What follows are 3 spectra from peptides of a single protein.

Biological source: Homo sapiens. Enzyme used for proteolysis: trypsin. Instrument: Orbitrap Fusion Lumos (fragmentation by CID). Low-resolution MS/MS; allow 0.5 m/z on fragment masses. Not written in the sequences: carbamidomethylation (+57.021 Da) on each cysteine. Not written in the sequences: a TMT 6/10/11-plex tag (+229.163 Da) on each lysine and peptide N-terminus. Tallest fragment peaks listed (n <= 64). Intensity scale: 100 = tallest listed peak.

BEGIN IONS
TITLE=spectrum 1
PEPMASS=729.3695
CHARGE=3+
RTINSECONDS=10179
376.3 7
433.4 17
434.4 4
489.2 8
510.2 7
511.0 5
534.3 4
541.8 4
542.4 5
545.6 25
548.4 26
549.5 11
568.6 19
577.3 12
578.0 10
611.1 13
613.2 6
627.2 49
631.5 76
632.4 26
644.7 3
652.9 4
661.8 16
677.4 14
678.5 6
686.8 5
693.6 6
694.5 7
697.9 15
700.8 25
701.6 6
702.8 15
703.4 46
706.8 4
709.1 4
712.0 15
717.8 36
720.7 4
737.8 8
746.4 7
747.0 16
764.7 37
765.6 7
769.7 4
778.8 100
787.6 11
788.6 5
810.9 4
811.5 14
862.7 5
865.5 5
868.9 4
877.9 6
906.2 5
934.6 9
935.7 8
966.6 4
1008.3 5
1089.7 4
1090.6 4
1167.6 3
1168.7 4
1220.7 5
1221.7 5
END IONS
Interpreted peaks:
m/z 376.3: y1
m/z 433.4: y2
m/z 548.4: y3
m/z 677.4: y4
m/z 764.7: y5
m/z 865.5: y6
m/z 966.6: y7
m/z 862.7: b5
m/z 1089.7: b7
m/z 545.6: b7++
m/z 1220.7: b8
m/z 611.1: b8++
m/z 661.8: b9++
m/z 712.0: b10++
m/z 434.4: y2 iso1
m/z 678.5: y4 iso1
m/z 765.6: y5 iso1
Best candidate: EMMLQNLMTTSEDGK (confidence 99%)

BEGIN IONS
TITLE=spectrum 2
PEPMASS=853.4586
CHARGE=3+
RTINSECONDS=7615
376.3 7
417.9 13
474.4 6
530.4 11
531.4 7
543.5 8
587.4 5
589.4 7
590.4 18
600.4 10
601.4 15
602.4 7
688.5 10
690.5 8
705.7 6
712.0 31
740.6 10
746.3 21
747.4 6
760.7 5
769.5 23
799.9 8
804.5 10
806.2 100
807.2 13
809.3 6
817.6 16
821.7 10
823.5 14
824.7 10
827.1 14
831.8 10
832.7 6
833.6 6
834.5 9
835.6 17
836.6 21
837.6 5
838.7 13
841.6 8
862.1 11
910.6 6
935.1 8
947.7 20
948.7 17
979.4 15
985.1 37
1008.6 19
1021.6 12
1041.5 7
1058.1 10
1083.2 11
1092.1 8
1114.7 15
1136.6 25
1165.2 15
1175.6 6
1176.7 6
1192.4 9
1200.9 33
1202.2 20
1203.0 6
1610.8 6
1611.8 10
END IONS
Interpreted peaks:
m/z 376.3: y1
m/z 590.4: y3
m/z 705.7: y4
m/z 836.6: y5
m/z 712.0: y8++
m/z 769.5: y9++
m/z 827.1: y10++
m/z 935.1: y12++
m/z 1008.6: y13++
m/z 1058.1: y14++
m/z 1114.7: y15++
m/z 543.5: b3
m/z 690.5: b4
m/z 1021.6: b7
m/z 1136.6: b8
m/z 804.5: b10++
m/z 862.1: b11++
m/z 985.1: b13++
m/z 1041.5: b14++
m/z 1092.1: b15++
m/z 688.5: y4-NH3
m/z 1083.2: b15-H2O++
m/z 837.6: y5 iso1
Best candidate: TIVFSEDDKNDMDITK (confidence 99%)

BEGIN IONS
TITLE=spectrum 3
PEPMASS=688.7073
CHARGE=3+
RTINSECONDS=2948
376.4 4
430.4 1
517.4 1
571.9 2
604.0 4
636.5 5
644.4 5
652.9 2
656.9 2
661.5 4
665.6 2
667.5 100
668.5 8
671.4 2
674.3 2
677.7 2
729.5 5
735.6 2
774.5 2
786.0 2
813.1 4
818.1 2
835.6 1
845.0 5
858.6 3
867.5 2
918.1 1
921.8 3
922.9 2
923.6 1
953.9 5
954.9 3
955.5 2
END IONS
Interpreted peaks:
m/z 376.4: y1
m/z 604.0: y8++
m/z 818.1: y12++
m/z 729.5: b5
m/z 858.6: b6
m/z 665.6: b10++
m/z 845.0: b13++
Best candidate: TVSPDEITTRPM(+15.99)DK (confidence 99%)

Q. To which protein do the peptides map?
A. Outer kinetochore KNL1 complex subunit KNL1 (KNL1, Q8NG31).